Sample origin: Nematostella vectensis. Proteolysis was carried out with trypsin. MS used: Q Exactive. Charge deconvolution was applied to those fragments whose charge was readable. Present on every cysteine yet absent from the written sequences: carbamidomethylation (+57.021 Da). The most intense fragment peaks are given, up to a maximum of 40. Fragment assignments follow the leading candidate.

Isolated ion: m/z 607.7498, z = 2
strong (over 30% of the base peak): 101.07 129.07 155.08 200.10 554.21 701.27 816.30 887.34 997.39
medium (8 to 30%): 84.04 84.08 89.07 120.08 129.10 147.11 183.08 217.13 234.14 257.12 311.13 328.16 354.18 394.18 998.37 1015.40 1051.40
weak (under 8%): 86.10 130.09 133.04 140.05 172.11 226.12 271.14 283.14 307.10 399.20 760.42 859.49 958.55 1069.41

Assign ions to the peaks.
147.11: y1
234.14: y2
394.18: y3
554.21: y4
701.27: y5
816.30: y6
887.34: y7
1015.40: y8
129.07: b2
200.10: b3
328.16: b4
399.20: b5
129.10: y1-H2O
130.09: y1-NH3
997.39: y8-H2O
998.37: y8-NH3
1069.41: y9-NH3
311.13: b4-NH3
101.07: a2
172.11: a3
257.12: internal GAQ
271.14: internal AQA
84.04: Imm-Q-NH3
84.08: Imm-K-NH3
120.08: Imm-F
133.04: Imm-C(cam)

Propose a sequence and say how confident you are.
  AGAQADFCCSK (prob. 99%)